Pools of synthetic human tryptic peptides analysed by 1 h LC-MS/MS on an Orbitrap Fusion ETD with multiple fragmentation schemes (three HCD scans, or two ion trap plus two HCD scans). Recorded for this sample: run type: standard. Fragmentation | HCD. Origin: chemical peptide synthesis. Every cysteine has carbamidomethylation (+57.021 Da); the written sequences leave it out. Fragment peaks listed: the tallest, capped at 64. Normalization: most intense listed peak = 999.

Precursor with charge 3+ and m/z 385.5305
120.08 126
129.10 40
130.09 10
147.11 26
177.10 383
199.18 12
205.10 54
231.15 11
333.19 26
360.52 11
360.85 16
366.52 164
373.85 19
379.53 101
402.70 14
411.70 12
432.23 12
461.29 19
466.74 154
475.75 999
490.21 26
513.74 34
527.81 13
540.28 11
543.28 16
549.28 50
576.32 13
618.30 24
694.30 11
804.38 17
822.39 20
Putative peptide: GFSRMDKWK
Estimated confidence: 99%
Elemental formula: C52H79N15O13S | Precursor error: -0.5 ppm | Cleavages seen: 7 of 8 | Measured neutral mass: 1153.570 Da | Order taken from the database: R4-M5
Ions assigned: 120.08 [imm F] | 129.10 [y(1)-H2O] | 130.09 [y(1)-NH3] | 147.11 [y(1)] | 177.10 [a(2)] | 205.10 [b(2)] | 231.15 [y(3)²⁺] | 333.19 [y(2)] | 366.52 [y(8)³⁺] | 379.53 [precursor-H2O³⁺] | 402.70 [b(7)-H2O²⁺] | 411.70 [b(7)²⁺] | 432.23 [y(6)²⁺] | 461.29 [y(3)] | 466.74 [y(7)-H2O²⁺] | 475.75 [y(7)²⁺] | 490.21 [internal SRMD] | 540.28 [y(8)-H2O²⁺] | 549.28 [y(8)²⁺] | 576.32 [y(4)] | 694.30 [b(6)] | 804.38 [b(7)-H2O] | 822.39 [b(7)]